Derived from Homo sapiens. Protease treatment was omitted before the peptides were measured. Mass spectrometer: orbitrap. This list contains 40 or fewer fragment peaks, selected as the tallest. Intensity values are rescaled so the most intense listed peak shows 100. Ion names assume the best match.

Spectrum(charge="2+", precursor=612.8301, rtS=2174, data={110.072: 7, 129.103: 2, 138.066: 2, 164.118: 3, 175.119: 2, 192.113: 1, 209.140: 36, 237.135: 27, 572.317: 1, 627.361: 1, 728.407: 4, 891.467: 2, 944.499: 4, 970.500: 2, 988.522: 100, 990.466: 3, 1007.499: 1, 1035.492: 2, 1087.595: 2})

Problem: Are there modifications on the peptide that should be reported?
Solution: No.

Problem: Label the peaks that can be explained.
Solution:
175.12,y1 +R
572.32,y5
728.41,y7 +GV
891.47,y8 +Y
988.52,y9 +P
1087.60,y10 +V
237.14,b2 +HV
209.14,a2
110.07,Imm-H

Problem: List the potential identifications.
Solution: HVPYGVAQTPR - 99%

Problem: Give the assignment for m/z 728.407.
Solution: You are looking at y7 at m/z 728.407, which corresponds to the last 7 residues (GVAQTPR), charge 1+.

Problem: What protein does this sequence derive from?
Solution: Cytosolic 5'-nucleotidase 1A (NT5C1A, Q9BXI3), residues 346 to 356.

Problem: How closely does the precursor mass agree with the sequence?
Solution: That is an error of +3.7 ppm, since the calculated m/z is 612.8278.